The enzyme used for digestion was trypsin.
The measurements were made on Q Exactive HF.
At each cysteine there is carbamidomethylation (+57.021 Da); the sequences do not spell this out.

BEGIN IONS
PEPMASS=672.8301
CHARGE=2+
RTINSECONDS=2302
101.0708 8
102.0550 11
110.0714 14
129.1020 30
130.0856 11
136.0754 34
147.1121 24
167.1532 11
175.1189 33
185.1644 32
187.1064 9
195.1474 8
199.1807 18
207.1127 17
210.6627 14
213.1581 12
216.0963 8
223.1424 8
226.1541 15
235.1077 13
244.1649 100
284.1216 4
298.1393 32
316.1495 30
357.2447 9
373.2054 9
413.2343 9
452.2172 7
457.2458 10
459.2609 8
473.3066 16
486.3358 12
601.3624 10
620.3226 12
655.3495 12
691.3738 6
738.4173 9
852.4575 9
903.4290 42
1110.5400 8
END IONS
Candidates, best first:
- YAEENHDVLVR (secure, 99%)
PTMs: none
Theoretical neutral mass: 1343.6470 Da
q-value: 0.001
Measured neutral mass: 1343.646 Da
What each peak is: 102.0550 = imm. E, 110.0714 = imm. H, 136.0754 = imm. Y, 175.1189 = y1, 207.1127 = a2, 235.1077 = b2, 486.3358 = y4, 601.3624 = y5, 738.4173 = y6, 852.4575 = y7, 1110.5400 = y9